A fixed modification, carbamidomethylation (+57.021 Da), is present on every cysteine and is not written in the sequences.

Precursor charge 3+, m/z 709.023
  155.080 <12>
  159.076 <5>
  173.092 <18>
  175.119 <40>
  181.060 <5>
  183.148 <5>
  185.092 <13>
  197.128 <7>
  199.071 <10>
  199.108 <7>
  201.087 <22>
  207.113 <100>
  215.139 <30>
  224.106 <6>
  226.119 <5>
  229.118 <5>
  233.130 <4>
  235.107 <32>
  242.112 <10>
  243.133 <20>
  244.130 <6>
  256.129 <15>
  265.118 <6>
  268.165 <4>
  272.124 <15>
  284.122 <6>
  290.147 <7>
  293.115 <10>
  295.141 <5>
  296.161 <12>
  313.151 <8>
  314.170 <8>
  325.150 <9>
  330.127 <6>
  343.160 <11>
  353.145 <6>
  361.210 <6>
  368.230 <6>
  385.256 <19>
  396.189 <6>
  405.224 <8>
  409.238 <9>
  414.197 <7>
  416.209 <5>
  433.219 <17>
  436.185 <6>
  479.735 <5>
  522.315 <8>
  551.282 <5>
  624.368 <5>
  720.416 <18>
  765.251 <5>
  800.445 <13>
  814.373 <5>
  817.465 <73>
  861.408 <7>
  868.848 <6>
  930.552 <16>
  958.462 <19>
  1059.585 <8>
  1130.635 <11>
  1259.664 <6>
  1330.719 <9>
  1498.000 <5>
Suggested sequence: AYESATTAAEAELPPTHPIR
ID confidence: 99%
Elemental formula: C93H145N25O32 | Calculated mass: 2124.0487 Da | Cleavages seen: 11 of 19 | Residues the ladder does not order: A1-Y2, E3-A8, P15-T16, P18-I19
Fragment assignments: 155.080 -> internal AT-18, 159.076 -> internal SA, 173.092 -> internal AT, 175.119 -> y1, 199.108 -> internal PT, 201.087 -> internal AE, 207.113 -> a2, 215.139 -> internal EL-28, 226.119 -> internal TAA-18, 235.107 -> b2, 243.133 -> internal EL, 244.130 -> internal TAA, 265.118 -> internal YE-28, 272.124 -> internal AAE, 293.115 -> internal YE, 296.161 -> internal PPT, 314.170 -> internal AEL, 330.127 -> internal EAE, 343.160 -> internal AAEA, 368.230 -> y3-17, 385.256 -> y3, 409.238 -> y7^2, 433.219 -> internal PPTH, 522.315 -> y4, 720.416 -> y6, 800.445 -> y7-17, 817.465 -> y7, 930.552 -> y8, 1059.585 -> y9, 1130.635 -> y10, 1259.664 -> y11, 1330.719 -> y12

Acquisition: Digested with trypsin. For these spectra the fragmentation method was HCD.